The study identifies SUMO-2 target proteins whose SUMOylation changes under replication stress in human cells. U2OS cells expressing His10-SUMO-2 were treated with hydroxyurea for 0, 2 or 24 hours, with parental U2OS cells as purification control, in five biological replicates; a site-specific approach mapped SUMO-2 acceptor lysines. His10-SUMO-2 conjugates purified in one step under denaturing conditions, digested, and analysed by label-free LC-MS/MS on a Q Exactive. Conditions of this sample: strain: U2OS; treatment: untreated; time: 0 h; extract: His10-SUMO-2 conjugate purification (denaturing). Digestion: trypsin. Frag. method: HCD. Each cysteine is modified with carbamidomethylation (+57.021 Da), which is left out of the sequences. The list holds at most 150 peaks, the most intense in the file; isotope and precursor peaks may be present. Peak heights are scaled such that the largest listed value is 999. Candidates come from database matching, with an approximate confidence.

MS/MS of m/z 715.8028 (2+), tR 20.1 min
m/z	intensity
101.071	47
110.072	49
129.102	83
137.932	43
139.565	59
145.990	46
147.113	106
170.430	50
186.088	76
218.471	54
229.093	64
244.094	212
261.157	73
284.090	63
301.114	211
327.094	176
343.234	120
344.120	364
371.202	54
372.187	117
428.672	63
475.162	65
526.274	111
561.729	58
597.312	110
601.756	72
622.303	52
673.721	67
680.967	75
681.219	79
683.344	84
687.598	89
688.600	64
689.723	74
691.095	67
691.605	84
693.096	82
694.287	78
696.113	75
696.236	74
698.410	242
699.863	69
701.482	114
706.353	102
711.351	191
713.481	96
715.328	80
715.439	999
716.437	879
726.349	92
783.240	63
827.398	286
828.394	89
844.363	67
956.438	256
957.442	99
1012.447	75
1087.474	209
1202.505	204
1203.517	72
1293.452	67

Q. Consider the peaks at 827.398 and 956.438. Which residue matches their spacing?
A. The gap is 129.040, which matches glutamate (E), residue mass 129.043.

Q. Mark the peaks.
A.
| m/z | ion |
|---|---|
| 147.113 | y1 |
| 261.157 | y2 |
| 526.274 | y4 |
| 597.312 | y5 |
| 726.349 | y6 |
| 827.398 | y7 |
| 956.438 | y8 |
| 1087.474 | y9 |
| 1202.505 | y10 |
| 601.756 | y10^2 |
| 229.093 | b2 |
| 344.120 | b3 |
| 475.162 | b4 |
| 129.102 | y1-H2O |
| 371.202 | y3-H2O |
| 372.187 | y3-NH3 |
| 327.094 | b3-NH3 |
| 244.094 | int. QD |
| 101.071 | immonium Q |
| 110.072 | immonium H |
| 828.394 | y7 13C |
| 957.442 | y8 13C |
| 1203.517 | y10 13C |

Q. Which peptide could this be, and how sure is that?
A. (carb)-GQDMETEAHQNK (confident, 99%)

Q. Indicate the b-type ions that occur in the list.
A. b2, b3 and b4.

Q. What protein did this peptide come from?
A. Transmembrane emp24 domain-containing protein 2 (TMED2, Q15363), residues 118 to 129.